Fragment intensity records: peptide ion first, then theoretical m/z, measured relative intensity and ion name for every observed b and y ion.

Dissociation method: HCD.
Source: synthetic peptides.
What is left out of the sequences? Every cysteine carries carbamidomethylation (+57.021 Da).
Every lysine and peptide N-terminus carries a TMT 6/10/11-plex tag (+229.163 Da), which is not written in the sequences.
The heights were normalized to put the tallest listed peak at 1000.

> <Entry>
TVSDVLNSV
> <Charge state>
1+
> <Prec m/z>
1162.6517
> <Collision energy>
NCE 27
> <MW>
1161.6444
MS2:
331.218(130) [b1];430.286(310) [b2];517.318(150) [b3];632.345(1000) [b4];731.414(930) [b5];832.441(20) [y8];844.498(820) [b6];958.541(560) [b7];1045.573(380) [b8]
$$$$

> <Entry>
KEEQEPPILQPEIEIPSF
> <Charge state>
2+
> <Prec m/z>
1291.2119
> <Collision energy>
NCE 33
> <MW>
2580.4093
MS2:
166.086(10) [y1];253.118(100) [y2];350.171(520) [y3];463.255(90) [y4];587.428(70) [b1];716.471(60) [b2];761.948(600) [b9^2+];825.977(1000) [b10^2+];845.513(70) [b3];874.503(10) [b11^2+];
931.477(20) [y8];939.025(170) [b12^2+];973.572(100) [b4];995.567(70) [b13^2+];1060.088(230) [b14^2+];1102.615(600) [b5];1116.630(30) [b15^2+];1199.667(50) [b6];1409.804(120) [b8];1522.888(100) [b9];
1650.947(100) [b10]
$$$$

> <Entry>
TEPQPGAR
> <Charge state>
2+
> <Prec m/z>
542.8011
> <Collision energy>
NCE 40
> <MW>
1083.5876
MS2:
175.119(940) [y1];246.156(40) [y2];303.178(30) [y3];331.218(220) [b1];400.230(300) [y4];460.260(810) [b2];557.313(100) [b3];625.342(1000) [y6];685.372(690) [b4];754.384(120) [y7];
839.446(90) [b6];910.483(160) [b7]
$$$$

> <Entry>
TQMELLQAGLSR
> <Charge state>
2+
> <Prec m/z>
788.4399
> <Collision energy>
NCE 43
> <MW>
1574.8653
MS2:
175.119(810) [y1];262.151(170) [y2];331.218(600) [b1];375.235(70) [y3];432.257(200) [y4];459.276(670) [b2];503.294(220) [y5];590.317(340) [b3];631.352(140) [y6];719.360(1000) [b4];
744.436(110) [y7];832.444(650) [b5];857.520(210) [y8];945.528(200) [b6];986.563(100) [y9];1073.586(70) [b7];1117.603(90) [y10];1144.623(20) [b8];1201.645(30) [b9];1245.662(70) [y11];
1401.761(50) [b11]
$$$$